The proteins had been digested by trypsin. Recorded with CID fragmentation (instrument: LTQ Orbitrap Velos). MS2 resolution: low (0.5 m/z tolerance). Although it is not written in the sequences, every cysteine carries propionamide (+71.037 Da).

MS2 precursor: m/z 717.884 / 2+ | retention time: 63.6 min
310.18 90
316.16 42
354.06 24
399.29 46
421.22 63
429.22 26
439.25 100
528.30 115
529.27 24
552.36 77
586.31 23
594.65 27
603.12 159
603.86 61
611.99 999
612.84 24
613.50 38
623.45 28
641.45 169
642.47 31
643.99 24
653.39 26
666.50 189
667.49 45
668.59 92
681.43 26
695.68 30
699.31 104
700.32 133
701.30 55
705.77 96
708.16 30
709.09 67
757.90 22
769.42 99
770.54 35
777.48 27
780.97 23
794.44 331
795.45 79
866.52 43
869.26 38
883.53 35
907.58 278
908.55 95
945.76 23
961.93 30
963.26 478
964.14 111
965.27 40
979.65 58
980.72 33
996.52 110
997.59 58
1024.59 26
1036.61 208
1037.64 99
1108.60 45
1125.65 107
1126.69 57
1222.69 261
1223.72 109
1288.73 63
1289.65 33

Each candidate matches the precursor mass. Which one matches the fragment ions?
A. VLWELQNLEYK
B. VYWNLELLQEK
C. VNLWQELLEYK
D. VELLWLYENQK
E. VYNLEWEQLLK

Selected: A, VLWELQNLEYK. Compare the matched b and y ions: 18 for A, 3 for B, 12 for C, 7 for D and 4 for E.

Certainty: firm, 99%
Peak identities:
310.18 → y2
399.29 → b3
421.22 → y3-H2O
439.25 → y3
528.30 → b4
529.27 → b4 M+1
552.36 → y4
611.99 → y9++
623.45 → b5-H2O
641.45 → b5
642.47 → b5 M+1
666.50 → y5
667.49 → y5 M+1
668.59 → y10++
709.09 → prec-H2O++
769.42 → b6
770.54 → b6 M+1
777.48 → y6-NH3
794.44 → y6
795.45 → y6 M+1
866.52 → b7-NH3
883.53 → b7
907.58 → y7
908.55 → y7 M+1
979.65 → b8-NH3
980.72 → b8-NH3 M+1
996.52 → b8
997.59 → b8 M+1
1036.61 → y8
1037.64 → y8 M+1
1108.60 → b9-NH3
1125.65 → b9
1126.69 → b9 M+1
1222.69 → y9
1223.72 → y9 M+1
1288.73 → b10
1289.65 → b10 M+1